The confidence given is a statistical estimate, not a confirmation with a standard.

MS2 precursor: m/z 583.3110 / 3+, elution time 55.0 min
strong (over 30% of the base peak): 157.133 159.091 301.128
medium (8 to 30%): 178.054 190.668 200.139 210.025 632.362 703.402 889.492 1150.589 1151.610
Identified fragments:
159.091 W immonium
301.128 internal WN
157.133 a2
632.362 y5
703.402 y6
889.492 y7
1150.589 y9
First choice: ALWNIFNWAEISKR
Posterior probability: 90%
Calculated monoisotopic mass: 1746.9206 Da
Cleavages seen: 4 of 13
Protein match: Superoxide dismutase (RAM_43515, A0A9R0P6M6)
Residues: 180-193
Organism: Amycolatopsis mediterranei
Precursor neutral mass: 1746.911 Da
Order not shown by the fragments: A1-I5, F6-N7, E10-R14

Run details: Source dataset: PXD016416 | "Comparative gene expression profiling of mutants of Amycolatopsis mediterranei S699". Species of origin: Amycolatopsis mediterranei S699. The enzyme used for digestion was trypsin. Spectra from Q Exactive.